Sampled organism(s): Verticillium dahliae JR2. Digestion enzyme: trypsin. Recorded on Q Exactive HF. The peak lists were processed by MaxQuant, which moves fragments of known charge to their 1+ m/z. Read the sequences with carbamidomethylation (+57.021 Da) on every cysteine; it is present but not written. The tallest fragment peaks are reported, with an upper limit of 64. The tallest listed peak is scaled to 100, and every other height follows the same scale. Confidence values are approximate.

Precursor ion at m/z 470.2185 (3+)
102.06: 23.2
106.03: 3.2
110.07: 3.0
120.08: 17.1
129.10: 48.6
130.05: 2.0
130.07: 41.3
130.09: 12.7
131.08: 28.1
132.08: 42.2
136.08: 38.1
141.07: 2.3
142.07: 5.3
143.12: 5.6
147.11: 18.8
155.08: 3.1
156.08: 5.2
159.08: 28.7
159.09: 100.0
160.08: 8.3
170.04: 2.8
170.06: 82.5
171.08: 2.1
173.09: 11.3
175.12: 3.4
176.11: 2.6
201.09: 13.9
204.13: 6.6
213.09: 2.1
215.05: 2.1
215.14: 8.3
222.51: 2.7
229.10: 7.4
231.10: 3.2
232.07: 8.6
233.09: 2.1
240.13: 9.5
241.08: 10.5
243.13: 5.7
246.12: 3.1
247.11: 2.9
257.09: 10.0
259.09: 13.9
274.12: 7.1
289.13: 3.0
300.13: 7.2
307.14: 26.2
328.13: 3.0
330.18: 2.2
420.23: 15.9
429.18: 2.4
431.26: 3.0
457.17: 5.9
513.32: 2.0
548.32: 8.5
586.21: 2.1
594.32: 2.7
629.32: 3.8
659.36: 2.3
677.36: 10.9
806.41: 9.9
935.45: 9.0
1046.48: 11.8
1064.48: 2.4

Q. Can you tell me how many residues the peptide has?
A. It has 11 residues.

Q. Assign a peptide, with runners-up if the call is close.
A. WSAEEEEKLCK 0.99

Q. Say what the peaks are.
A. {"159.09": "immonium W", "129.10": "y1-H2O", "307.14": "y2", "102.06": "immonium E", "147.11": "y1", "420.23": "y3", "130.09": "y1-NH3", "1046.48": "y8-H2O", "677.36": "y5", "806.41": "y6", "935.45": "y7", "548.32": "y4", "274.12": "b2", "246.12": "a2", "289.13": "y2-H2O", "1064.48": "y8", "659.36": "y5-H2O", "330.18": "y5-H2O 2+"}

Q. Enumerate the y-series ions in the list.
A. y1, y2, y3, y4, y5, y6, y7 and y8.

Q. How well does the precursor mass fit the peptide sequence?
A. Error in ppm: -0.3 (calculated m/z 470.2186).

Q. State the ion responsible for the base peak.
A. m/z 159.09 = immonium W; the immonium ion of tryptophan.